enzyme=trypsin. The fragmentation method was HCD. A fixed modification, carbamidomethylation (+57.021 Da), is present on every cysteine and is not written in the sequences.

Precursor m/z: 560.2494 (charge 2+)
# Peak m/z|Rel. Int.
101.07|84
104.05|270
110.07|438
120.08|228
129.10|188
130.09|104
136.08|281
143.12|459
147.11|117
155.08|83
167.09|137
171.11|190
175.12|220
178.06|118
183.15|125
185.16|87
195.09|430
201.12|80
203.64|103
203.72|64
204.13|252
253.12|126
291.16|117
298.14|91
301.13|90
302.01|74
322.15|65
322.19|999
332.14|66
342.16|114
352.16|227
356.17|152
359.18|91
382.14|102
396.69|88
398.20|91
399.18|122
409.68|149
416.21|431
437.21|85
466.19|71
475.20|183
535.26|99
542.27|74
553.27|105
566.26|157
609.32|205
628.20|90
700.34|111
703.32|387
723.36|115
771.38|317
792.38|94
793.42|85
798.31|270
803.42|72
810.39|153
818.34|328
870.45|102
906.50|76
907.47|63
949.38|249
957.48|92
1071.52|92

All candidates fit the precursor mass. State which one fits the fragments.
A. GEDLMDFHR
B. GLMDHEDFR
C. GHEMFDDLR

Choice B, GLMDHEDFR. Ion matches (b and y): 1 for A, 12 for B and 2 for C.

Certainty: high, 99%
Ion assignments: 104.05 immonium M; 110.07 immonium H; 120.08 immonium F; 143.12 a2; 171.11 b2; 175.12 y1; 322.19 y2; 352.16 y5^2; 382.14 DHE internal; 409.68 y6^2; 437.21 y3; 466.19 y7-H2O^2; 475.20 y7^2; 566.26 y4; 703.32 y5; 798.31 b7; 818.34 y6; 949.38 y7